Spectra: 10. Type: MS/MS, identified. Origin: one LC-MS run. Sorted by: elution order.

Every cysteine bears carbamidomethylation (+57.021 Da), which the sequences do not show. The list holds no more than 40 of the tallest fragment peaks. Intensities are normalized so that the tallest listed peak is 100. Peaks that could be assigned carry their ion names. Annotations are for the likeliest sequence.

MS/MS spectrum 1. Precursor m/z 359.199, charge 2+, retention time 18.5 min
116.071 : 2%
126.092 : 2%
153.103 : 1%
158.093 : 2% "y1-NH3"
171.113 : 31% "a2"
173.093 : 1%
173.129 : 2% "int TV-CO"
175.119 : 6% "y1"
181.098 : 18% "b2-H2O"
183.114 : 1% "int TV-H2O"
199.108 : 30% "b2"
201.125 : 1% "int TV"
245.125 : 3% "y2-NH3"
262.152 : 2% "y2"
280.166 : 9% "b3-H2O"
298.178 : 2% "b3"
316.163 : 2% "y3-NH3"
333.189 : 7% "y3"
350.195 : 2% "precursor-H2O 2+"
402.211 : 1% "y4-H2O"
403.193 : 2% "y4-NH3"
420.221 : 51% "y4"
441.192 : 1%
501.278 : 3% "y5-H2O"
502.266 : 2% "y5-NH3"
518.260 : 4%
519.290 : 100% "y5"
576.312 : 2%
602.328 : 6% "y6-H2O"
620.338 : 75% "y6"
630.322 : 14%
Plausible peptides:
1. PTVSASR: high, 99%
Calculated monoisotopic mass: 716.3817 Da

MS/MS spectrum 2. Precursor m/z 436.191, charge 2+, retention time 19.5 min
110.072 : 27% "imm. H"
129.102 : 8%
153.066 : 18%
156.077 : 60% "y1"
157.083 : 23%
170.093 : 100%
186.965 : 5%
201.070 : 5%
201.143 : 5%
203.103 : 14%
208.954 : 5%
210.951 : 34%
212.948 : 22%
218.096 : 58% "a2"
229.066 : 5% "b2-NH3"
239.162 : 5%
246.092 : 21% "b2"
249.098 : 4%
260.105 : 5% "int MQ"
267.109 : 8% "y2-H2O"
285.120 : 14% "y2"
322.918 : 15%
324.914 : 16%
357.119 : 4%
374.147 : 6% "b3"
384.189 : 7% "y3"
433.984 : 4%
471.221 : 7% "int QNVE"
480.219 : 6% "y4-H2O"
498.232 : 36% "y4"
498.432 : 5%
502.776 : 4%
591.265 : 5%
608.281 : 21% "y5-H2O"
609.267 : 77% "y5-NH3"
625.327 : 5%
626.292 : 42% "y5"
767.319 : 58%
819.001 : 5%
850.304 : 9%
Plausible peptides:
1. NMQNVEH: high, 99%
Calculated monoisotopic mass: 870.3654 Da

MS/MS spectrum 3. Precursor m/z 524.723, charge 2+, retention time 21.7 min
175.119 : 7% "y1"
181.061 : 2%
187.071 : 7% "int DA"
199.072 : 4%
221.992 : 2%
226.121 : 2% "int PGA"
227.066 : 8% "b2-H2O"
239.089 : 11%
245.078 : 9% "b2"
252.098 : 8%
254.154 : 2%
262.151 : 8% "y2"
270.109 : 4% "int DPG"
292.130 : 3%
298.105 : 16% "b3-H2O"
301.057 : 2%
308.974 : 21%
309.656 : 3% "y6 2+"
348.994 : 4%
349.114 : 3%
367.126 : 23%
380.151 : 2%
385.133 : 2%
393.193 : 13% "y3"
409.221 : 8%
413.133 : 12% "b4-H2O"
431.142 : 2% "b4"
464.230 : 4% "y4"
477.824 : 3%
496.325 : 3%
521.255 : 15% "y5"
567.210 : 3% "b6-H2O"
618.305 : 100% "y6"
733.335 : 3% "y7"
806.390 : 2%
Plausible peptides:
1. EDADPGAMSR: high, 99%
Calculated monoisotopic mass: 1047.4291 Da

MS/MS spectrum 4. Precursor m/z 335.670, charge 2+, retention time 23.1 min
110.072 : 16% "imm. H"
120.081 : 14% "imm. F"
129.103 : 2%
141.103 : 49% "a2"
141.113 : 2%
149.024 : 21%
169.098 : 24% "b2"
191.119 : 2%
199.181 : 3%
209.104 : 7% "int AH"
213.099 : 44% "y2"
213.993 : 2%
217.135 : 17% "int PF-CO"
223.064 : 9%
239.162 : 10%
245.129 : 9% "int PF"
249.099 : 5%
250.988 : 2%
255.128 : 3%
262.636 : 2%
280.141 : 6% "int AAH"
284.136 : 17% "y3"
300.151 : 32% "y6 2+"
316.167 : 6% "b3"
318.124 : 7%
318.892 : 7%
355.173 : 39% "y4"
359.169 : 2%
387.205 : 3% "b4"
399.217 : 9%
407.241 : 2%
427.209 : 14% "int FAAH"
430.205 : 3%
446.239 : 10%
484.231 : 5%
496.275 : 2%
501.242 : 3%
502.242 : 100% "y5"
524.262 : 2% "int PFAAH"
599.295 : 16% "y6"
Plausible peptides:
1. APFAAHG: high, 98%
Calculated monoisotopic mass: 669.3235 Da

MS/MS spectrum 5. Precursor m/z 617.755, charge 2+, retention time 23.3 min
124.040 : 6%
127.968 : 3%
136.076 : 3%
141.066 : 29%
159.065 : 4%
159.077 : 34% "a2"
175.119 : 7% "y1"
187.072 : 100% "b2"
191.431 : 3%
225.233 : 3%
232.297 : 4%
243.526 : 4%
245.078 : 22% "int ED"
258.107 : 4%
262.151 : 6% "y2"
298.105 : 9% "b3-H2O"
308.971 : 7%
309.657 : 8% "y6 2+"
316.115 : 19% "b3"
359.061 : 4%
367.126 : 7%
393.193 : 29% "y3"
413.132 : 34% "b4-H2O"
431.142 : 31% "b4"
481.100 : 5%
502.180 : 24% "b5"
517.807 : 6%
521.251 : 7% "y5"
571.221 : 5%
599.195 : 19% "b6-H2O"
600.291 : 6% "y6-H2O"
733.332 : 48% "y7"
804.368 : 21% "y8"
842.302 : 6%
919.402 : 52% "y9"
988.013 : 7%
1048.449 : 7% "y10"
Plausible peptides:
1. GEEDADPGAMSR: high, 99%
Calculated monoisotopic mass: 1233.4932 Da

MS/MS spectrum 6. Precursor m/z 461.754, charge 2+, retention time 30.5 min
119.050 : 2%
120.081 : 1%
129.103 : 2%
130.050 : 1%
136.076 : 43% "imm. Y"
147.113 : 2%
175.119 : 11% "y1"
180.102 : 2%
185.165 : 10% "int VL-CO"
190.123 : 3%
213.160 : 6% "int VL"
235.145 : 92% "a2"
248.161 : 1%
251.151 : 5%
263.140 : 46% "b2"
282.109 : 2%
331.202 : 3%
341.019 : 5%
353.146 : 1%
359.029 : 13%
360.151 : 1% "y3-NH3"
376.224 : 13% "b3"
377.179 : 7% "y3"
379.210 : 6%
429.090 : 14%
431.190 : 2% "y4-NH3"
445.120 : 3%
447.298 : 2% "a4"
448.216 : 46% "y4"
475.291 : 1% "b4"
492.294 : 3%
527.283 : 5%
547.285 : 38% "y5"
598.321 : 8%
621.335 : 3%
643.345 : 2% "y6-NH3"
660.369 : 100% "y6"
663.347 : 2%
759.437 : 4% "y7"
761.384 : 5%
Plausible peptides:
1. YVLVASDR: high, 99%
Calculated monoisotopic mass: 921.4920 Da

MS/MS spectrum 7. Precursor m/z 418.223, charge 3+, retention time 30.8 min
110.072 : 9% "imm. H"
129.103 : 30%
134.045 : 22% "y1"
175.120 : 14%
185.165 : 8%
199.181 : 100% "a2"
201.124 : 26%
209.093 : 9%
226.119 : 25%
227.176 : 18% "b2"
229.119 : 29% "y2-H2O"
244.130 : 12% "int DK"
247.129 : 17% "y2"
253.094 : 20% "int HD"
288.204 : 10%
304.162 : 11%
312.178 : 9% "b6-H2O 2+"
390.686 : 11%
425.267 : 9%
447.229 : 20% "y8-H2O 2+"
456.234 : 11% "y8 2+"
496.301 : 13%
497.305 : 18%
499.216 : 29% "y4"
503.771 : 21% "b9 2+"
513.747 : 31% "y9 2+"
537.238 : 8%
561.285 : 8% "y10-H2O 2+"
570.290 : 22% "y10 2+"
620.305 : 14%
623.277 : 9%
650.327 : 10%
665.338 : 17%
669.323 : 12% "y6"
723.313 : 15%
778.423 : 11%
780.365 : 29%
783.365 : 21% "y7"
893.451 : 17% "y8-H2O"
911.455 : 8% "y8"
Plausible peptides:
1. IIDKNGIHDLD: high, 99%
Calculated monoisotopic mass: 1251.6459 Da

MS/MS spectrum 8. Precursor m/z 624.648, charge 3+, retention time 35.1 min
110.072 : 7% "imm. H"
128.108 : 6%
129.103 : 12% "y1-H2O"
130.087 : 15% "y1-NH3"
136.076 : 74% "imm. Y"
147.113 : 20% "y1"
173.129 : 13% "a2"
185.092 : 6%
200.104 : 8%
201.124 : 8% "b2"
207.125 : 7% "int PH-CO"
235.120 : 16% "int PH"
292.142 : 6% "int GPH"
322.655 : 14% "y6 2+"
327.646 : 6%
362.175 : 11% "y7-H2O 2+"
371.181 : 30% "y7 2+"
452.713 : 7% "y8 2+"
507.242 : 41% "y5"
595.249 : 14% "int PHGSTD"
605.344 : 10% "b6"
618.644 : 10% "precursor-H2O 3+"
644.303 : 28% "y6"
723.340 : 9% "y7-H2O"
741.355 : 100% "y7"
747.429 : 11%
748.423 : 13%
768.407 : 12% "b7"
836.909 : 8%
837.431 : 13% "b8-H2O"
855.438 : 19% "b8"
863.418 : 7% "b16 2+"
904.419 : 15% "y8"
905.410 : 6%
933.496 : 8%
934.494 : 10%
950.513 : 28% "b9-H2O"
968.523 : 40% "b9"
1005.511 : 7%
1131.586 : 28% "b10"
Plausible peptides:
1. VTGPHLYSIYPHGSTDK: high, 99%
Calculated monoisotopic mass: 1870.9214 Da

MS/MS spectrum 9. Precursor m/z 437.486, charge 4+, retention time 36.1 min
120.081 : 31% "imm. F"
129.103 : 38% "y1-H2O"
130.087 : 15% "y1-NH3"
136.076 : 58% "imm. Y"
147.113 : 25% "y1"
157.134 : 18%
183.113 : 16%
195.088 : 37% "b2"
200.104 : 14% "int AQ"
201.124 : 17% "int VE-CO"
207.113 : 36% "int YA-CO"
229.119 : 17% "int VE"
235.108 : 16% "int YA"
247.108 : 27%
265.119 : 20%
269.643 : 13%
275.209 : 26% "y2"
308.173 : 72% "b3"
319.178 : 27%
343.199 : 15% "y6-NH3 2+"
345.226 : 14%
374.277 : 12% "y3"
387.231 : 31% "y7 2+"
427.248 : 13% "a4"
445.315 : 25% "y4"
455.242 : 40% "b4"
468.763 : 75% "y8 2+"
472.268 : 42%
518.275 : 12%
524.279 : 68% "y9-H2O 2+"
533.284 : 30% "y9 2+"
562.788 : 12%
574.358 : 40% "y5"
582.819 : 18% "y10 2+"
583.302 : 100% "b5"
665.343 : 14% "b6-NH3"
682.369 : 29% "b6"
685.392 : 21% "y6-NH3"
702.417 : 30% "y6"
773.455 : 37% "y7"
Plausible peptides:
1. GHLFQVEYAQEAVKK: high, 99%
Calculated monoisotopic mass: 1745.9101 Da

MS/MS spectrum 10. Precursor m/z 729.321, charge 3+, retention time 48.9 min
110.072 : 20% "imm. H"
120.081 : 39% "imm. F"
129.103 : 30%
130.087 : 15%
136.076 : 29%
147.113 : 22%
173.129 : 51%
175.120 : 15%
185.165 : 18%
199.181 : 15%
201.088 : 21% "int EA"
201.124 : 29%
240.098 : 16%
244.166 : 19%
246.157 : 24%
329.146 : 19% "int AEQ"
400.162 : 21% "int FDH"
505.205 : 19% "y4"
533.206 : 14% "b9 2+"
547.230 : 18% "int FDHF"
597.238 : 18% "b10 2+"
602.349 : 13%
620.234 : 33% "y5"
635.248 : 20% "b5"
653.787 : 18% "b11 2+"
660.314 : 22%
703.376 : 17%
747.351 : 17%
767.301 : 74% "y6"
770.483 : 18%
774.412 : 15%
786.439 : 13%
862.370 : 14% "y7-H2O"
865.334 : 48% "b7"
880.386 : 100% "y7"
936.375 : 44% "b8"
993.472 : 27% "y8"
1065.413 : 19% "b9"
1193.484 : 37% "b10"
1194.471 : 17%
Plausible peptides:
1. SREDM[Oxidation]TEAEQIIFDHFSD: high, 99%
Calculated monoisotopic mass: 2184.9270 Da

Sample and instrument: The material is from Homo sapiens. Peptides were fragmented with HCD.